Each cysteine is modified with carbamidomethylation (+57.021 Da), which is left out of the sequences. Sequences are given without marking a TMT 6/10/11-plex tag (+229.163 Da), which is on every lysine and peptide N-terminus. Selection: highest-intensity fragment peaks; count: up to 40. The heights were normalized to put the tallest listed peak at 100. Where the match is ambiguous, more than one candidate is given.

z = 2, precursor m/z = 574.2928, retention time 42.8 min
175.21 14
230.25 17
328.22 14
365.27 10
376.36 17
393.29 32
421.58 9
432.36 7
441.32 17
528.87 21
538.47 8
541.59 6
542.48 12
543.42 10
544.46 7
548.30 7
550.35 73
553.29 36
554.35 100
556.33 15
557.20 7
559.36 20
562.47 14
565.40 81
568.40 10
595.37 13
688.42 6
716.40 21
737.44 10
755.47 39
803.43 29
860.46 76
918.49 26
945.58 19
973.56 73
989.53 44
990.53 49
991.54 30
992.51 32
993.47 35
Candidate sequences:
  YCYSGIR, 60%
  YCYSGLR, 40%
Leucine and isoleucine cannot be told apart here.
Observed mass: 1146.571 Da
Peak labels under the best match:
175.21: y1
328.22: y3-NH3
365.27: a1
393.29: b1
432.36: y4
553.29: b2
565.40: precursor-H2O++
595.37: y5
688.42: a3
716.40: b3
737.44: y6-H2O
755.47: y6
803.43: b4
860.46: b5
945.58: a6
973.56: b6

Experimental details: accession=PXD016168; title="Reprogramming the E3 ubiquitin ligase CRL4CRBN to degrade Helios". This one is from Homo sapiens. Sample details: run type: fraction series; strain: Jurkat; material: cells; health: T-cell acute lymphoblastic leukemia cell line; time: 4 hours; tmt channels: vehicle (DMSO) x3, ALV1 1 µM, ALV2 1 µM; fraction: 21. Protease used: trypsin. Measured on Orbitrap Fusion Lumos (CID). MS2 resolution: low (0.5 m/z tolerance).